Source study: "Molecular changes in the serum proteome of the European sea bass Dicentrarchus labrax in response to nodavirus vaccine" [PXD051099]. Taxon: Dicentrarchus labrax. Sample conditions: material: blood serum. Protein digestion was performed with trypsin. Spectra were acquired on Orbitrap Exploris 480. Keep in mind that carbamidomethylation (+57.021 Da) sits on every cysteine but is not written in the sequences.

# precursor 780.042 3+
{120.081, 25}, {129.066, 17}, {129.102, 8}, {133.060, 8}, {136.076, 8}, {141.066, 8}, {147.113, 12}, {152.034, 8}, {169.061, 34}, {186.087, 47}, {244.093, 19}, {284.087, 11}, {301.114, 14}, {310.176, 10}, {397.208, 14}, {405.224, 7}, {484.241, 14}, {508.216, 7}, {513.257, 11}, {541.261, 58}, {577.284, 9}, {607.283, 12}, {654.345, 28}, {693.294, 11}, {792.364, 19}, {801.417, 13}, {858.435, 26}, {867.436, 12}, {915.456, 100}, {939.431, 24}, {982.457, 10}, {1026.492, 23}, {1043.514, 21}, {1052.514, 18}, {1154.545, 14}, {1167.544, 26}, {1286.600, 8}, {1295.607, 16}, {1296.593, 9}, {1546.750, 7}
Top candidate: GQDSPAHVFLDQQGGFIGSSYK - near certain
PTMs: none; Formula: C104H152N28O34; Theoretical neutral mass: 2337.1026 Da; Bonds covered: 17 of 21; Organism: Dicentrarchus labrax; Order not shown by the fragments: G1-Q2, S4-H7
Ions assigned: 147.11: y1; 310.18: y2; 397.21: y3; 484.24: y4; 541.26: y5; 654.35: y6; 801.42: y7; 858.44: y8; 915.46: y9; 1043.51: y10; 1286.60: y12; 1546.75: y14; 186.09: b2; 301.11: b3; 693.29: b7; 792.36: b8; 939.43: b9; 1052.51: b10; 1167.54: b11; 1295.61: b12; 129.10: y1-H2O; 1026.49: y10-NH3; 513.26: y10-H2O^2; 1154.55: y11-NH3; 577.28: y11-H2O^2; 169.06: b2-NH3; 284.09: b3-NH3; 244.09: internal QD; 405.22: internal PAHV; 120.08: F immonium; 136.08: Y immonium